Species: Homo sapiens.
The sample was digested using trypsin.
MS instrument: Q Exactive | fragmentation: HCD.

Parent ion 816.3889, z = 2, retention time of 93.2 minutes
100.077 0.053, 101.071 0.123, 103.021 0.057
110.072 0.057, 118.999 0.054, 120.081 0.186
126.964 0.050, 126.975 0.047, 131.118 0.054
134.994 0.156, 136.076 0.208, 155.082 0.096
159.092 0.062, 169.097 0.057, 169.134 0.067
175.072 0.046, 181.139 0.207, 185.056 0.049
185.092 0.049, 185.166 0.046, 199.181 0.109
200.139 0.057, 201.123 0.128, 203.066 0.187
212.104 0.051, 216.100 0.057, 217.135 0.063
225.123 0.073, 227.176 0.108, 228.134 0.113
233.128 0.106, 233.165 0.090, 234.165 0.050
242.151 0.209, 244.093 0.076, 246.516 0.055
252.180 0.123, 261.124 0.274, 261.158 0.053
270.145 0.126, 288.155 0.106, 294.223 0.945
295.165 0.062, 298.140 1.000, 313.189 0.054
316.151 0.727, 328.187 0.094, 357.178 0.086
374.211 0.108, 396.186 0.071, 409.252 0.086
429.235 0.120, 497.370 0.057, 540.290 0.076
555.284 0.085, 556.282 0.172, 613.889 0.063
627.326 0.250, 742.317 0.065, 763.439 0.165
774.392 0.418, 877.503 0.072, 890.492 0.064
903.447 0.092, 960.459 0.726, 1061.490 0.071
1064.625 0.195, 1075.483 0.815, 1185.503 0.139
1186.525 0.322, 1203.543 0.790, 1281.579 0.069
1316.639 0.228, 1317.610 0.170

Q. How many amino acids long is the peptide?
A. A total of 14 residues.

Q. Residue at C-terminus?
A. R, that is, arginine.

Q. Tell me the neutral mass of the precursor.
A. 1630.763 Da; that is (m/z − 1.00728) times 2.

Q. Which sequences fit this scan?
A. DSLLQDGEFSMDLR[Label:13C(6)]
P(correct): 0.99

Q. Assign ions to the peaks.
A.
101.071 → imm. Q
120.081 → imm. F
175.072 → a2
181.139 → y1
185.056 → b2-H2O
199.181 → int LL-CO
201.123 → int SL
203.066 → b2
216.100 → int QD-CO
227.176 → int LL
242.151 → int LQ
244.093 → int QD
288.155 → a3
294.223 → y2
298.140 → b3-H2O
316.151 → b3
357.178 → int LQD
409.252 → y3
429.235 → b4
540.290 → y4
627.326 → y5
774.392 → y6
960.459 → y8
1075.483 → y9
1186.525 → y10-NH3
1203.543 → y10
1316.639 → y11